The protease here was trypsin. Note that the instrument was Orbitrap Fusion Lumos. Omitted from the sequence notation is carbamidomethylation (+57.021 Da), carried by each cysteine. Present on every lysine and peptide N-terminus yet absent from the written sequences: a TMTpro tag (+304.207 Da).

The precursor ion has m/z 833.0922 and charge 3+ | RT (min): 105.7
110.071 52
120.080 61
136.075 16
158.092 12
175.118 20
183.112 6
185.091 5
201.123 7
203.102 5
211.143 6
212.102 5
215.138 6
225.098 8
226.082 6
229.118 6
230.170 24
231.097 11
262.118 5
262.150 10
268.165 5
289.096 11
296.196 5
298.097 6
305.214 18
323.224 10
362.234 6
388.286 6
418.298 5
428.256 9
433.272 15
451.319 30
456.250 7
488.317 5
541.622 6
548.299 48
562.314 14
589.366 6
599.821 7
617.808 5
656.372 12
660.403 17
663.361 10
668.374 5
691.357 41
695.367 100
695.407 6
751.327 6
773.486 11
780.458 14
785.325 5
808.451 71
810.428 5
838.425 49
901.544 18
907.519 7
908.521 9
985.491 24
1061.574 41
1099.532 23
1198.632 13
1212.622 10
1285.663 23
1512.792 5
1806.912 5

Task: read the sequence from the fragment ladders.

The precursor appears at m/z 833.0922 with charge 3+; its neutral mass is 2496.255 Da.

y series, C-terminal residue first, counted from water plus a proton (19.018):
y1 175.118: +156.100 = R
y2 262.150: +87.032 = S
y4 488.317: +226.167 = a gap consistent with L/I + L/I
y5 589.366: +101.049 = T
y6 660.403: +71.037 = A
y7 773.486: +113.083 = L/I
y8 901.544: +128.058 = Q
y9 1061.574: +160.030 = C(+57.02)
y10 1198.632: +137.058 = H
y11 1285.663: +87.031 = S
y13 1512.792: +227.129 = a gap (could be A + R, or L/I + N, or Q + V, in either order)
y15 1806.912: +294.120 = a gap (could be F + F, or F + M(+15.99), or M + Y, in either order)
Taking the last y ion from MH+ leaves 690.35 = a stretch that the mass alone does not identify

Starting from a proton (1.007), the b series reads from the N-terminus:
b1 433.272: +432.265 = Q with the terminal +304.21
b2 562.314: +129.042 = E
b3 691.357: +129.043 = E
b4 838.425: +147.068 = F
b5 985.491: +147.066 = F
b6 1099.532: +114.041 = N
b7 1212.622: +113.090 = L/I

Together the steps give QEEFFNLSHCQLAT<gap 226.167>SR, with each open stretch written as its mass. Any L could be I.

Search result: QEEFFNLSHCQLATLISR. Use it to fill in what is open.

LI accounts for the 226.167 gap (calc. 226.168).
The whole peptide comes to 2496.276 Da, against 2496.255 measured.

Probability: 0.90
Peak assignments:
* 175.118 = y1
* 262.150 = y2
* 488.317 = y4
* 589.366 = y5
* 660.403 = y6
* 773.486 = y7
* 901.544 = y8
* 1061.574 = y9
* 1198.632 = y10
* 599.821 = y10²⁺
* 1285.663 = y11
* 1512.792 = y13
* 1806.912 = y15
* 433.272 = b1
* 562.314 = b2
* 691.357 = b3
* 838.425 = b4
* 985.491 = b5
* 1099.532 = b6
* 1212.622 = b7
* 158.092 = y1-NH3
* 663.361 = a3
* 810.428 = a4
* 183.112 = int. LS-H2O
* 201.123 = int. LS
* 215.138 = int. TL
* 225.098 = int. SH
* 262.118 = int. FN
* 289.096 = int. CQ
* 298.097 = int. HC
* 110.071 = immonium H
* 120.080 = immonium F
* 305.214 = cleaved tag